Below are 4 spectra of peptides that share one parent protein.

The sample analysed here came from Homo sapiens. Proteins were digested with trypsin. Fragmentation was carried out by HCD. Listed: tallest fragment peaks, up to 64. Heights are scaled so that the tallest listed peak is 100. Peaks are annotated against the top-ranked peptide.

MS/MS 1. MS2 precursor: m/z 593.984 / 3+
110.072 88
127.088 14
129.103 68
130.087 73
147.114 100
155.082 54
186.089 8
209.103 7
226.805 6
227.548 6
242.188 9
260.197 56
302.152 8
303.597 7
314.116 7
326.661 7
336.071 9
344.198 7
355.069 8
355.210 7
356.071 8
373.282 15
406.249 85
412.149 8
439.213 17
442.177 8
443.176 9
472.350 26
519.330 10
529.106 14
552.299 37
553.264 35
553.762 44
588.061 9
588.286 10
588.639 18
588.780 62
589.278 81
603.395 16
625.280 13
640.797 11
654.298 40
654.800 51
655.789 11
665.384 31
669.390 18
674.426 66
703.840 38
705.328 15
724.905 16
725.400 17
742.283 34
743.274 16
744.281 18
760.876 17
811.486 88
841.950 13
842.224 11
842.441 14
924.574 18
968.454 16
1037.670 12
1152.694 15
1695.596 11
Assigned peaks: 147.114 [y1] | 260.197 [y2] | 373.282 [y3] | 472.350 [y4] | 603.395 [y5] | 674.426 [y6] | 811.486 [y7] | 406.249 [y7++] | 924.574 [y8] | 1037.670 [y9] | 519.330 [y9++] | 1152.694 [y10] | 669.390 [y12++] | 841.950 [y15++] | 155.082 [b2] | 443.176 [b4] | 743.274 [b7] | 553.762 [b10++] | 589.278 [b11++] | 654.800 [b12++] | 760.876 [b14++] | 129.103 [y1-H2O] | 130.087 [y1-NH3] | 242.188 [y2-H2O] | 724.905 [y13-NH3++] | 127.088 [a2] | 186.089 [int QG] | 209.103 [int HA] | 439.213 [int HAMV] | 110.072 [H immonium] | 725.400 [y13-NH3++ 13C]
Top candidate: PGC[+57.0215]QGQDLLHAMVLLK
Chance of being right: 0.99

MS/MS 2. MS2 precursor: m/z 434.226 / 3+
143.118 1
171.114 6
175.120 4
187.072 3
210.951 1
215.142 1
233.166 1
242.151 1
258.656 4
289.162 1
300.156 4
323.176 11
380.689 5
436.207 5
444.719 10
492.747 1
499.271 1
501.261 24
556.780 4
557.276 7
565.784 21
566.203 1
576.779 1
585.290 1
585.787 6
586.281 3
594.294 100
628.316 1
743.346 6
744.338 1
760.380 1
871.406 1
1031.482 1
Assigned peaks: 175.120 [y1] | 289.162 [y2] | 258.656 [y4++] | 323.176 [y5++] | 760.380 [y6] | 380.689 [y6++] | 444.719 [y7++] | 501.261 [y8++] | 565.784 [y9++] | 594.294 [y10++] | 171.114 [b2] | 300.156 [b3] | 499.271 [y4-NH3] | 628.316 [y5-NH3] | 743.346 [y6-NH3] | 871.406 [y7-NH3] | 436.207 [y7-NH3++] | 492.747 [y8-NH3++] | 556.780 [y9-H2O++] | 585.290 [y10-H2O++] | 143.118 [a2] | 187.072 [int GE] | 242.151 [int LQ]
Top candidate: LGELQDEARNR
Chance of being right: 0.99

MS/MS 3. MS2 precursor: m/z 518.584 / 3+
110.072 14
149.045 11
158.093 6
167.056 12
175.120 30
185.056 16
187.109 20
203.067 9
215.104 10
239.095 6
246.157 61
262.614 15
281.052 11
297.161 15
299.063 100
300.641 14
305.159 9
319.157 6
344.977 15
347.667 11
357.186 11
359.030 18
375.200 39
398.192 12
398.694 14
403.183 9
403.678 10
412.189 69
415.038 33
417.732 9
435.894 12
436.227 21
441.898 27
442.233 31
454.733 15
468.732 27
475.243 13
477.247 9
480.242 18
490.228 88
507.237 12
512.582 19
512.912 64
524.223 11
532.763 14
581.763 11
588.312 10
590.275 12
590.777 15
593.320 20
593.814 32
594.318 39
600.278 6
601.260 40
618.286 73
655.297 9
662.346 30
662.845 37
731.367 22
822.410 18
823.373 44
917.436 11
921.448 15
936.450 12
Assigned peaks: 175.120 [y1] | 246.157 [y2] | 375.200 [y3] | 490.228 [y4] | 618.286 [y5] | 731.367 [y6] | 917.436 [y8] | 593.814 [y10++] | 662.346 [y11++] | 441.898 [y11+++] | 480.242 [y12+++] | 524.223 [b4] | 262.614 [b4++] | 319.157 [b5++] | 347.667 [b6++] | 823.373 [b7] | 412.189 [b7++] | 936.450 [b8] | 468.732 [b8++] | 532.763 [b9++] | 590.275 [b10++] | 158.093 [y1-NH3] | 357.186 [y3-H2O] | 600.278 [y5-H2O] | 601.260 [y5-NH3] | 300.641 [y5-H2O++] | 403.183 [b7-H2O++] | 403.678 [b7-NH3++] | 581.763 [b10-NH3++] | 203.067 [a2] | 512.582 [parent-H2O+++] | 512.912 [parent-NH3+++] | 110.072 [H immonium] | 442.233 [y11+++ 13C] | 590.777 [b10++ 13C] | 594.318 [y10++ 13C] | 662.845 [y11++ 13C]
Top candidate: DDHRLGELQDEAR
Chance of being right: 0.99

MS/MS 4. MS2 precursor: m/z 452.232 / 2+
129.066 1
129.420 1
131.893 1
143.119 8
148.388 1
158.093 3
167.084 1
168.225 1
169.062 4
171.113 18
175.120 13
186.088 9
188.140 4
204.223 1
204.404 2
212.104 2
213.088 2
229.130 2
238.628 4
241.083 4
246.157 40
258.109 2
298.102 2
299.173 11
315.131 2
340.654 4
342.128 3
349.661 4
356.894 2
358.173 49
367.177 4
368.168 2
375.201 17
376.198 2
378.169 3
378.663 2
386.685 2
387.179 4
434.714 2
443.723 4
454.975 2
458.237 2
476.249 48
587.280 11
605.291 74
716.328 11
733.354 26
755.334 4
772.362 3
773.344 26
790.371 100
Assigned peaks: 175.120 [y1] | 246.157 [y2] | 375.201 [y3] | 476.249 [y4] | 238.628 [y4++] | 605.291 [y5] | 733.354 [y6] | 367.177 [y6++] | 790.371 [y7] | 171.113 [b2] | 299.173 [b3] | 158.093 [y1-NH3] | 229.130 [y2-NH3] | 358.173 [y3-NH3] | 458.237 [y4-H2O] | 587.280 [y5-H2O] | 716.328 [y6-NH3] | 772.362 [y7-H2O] | 773.344 [y7-NH3] | 386.685 [y7-H2O++] | 387.179 [y7-NH3++] | 143.119 [a2] | 443.723 [parent-NH3++] | 186.088 [int GQ] | 258.109 [int QE] | 315.131 [int GQE]
Top candidate: LGQETEAR
Chance of being right: 0.99

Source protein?
TIR domain-containing adapter molecule 1 (TICAM1, Q8IUC6).

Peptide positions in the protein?
PGCQGQDLLHAMVLLK (35-50), LGQETEAR (51-58), DDHRLGELQDEAR (129-141), LGELQDEARNR (133-143).

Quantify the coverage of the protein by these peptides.
The peptides cover 39 of the 712 residues, i.e. 5%.